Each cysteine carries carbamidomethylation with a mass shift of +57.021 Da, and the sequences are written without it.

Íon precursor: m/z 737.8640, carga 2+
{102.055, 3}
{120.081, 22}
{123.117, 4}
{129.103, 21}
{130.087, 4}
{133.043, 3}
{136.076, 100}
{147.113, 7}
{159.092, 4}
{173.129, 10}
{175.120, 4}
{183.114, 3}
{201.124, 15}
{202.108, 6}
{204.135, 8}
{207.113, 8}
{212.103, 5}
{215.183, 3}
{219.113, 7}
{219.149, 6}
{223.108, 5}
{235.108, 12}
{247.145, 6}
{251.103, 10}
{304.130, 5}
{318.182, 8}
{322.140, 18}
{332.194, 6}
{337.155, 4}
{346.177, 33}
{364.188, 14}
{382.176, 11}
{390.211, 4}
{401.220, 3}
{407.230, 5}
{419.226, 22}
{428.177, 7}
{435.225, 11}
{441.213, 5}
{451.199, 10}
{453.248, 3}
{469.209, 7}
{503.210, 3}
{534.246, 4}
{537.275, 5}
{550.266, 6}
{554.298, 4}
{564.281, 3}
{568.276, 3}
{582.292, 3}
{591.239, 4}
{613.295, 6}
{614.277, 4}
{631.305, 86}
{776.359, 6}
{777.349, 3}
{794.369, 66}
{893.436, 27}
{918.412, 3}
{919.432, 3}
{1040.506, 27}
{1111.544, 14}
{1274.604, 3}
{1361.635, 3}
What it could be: {"LSYAFVYPDSQGK": "99%"}
Chemical formula: C69H99N15O21
Share of listed intensity explained: 88%
Bond coverage: 11 of 12
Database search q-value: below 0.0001
Source protein: Histone deacetylase complex subunit SAP18 (Esi_0143_0003, D7FKB0)
Precursor neutral mass: 1473.713 Da
Residues the ladder does not order: P8-D9
Matched peaks:
147.113  y1
204.135  y2
332.194  y3
419.226  y4
631.305  y6
794.369  y7
893.436  y8
1040.506  y9
1111.544  y10
1274.604  y11
1361.635  y12
201.124  b2
364.188  b3
435.225  b4
582.292  b5
129.103  y1-H2O
130.087  y1-NH3
401.220  y4-H2O
613.295  y6-H2O
614.277  y6-NH3
776.359  y7-H2O
777.349  y7-NH3
183.114  b2-H2O
346.177  b3-H2O
564.281  b5-H2O
173.129  a2
407.230  a4
554.298  a5
207.113  int(YA-CO)
219.113  int(AF)
219.149  int(FV-CO)
223.108  int(SY-CO)
235.108  int(YA)
247.145  int(FV)
251.103  int(SY)
304.130  int(SYA-H2O)
318.182  int(AFV)
322.140  int(SYA)
382.176  int(YAF)
428.177  int(PDSQ)
469.209  int(SYAF)
120.081  F immonium
136.076  Y immonium

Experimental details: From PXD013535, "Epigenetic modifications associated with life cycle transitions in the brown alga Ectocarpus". Taxonomy: Ectocarpus siliculosus. The peptides come from proteins digested with trypsin. Fragmentation was carried out by HCD, with Q Exactive HF-X as the instrument.